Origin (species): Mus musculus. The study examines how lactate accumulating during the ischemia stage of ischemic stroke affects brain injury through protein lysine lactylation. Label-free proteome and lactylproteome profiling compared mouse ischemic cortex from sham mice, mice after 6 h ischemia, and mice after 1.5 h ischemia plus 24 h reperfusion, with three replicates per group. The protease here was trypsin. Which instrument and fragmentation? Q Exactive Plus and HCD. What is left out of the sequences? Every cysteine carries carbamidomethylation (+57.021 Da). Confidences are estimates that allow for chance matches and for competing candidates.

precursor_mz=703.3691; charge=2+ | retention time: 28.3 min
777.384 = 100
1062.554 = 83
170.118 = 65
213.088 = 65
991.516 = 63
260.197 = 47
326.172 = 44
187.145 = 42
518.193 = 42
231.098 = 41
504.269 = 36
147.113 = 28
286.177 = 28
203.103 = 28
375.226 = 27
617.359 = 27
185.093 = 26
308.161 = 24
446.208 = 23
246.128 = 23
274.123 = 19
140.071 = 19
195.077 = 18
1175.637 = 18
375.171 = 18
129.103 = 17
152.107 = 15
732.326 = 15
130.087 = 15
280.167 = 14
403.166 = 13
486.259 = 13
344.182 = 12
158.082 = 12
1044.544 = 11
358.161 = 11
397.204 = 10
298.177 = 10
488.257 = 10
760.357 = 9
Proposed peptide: ETIAK(+86.04)CIEDLK (90%)
Modified residues: hydroxyisobutyrylation on K5
Theoretical neutral mass: 1404.7170 Da
Precursor error: +4.7 ppm
Share of listed intensity explained: 74%
Species: Mus musculus
Observed mass: 1404.724 Da
Order taken from the database: E1-T2, C6-I7
Fragment assignments: 777.384 (y6), 1062.554 (y8), 213.088 (b2-H2O), 991.516 (y7), 260.197 (y2), 326.172 (b3-H2O), 518.193 (int CIED), 231.098 (b2), 504.269 (y4), 147.113 (y1), 286.177 (int AK(+86.04)), 203.103 (a2), 375.226 (y3), 446.208 (int AK(+86.04)C), 246.128 (int CI-CO), 274.123 (int CI), 1175.637 (y9), 375.171 (int K(+86.04)C), 129.103 (y1-H2O), 130.087 (y1-NH3), 403.166 (int CIE), 486.259 (y4-H2O), 344.182 (b3), 1044.544 (y8-H2O), 358.161 (int IED), 488.257 (int K(+86.04)CI), 760.357 (y6-NH3)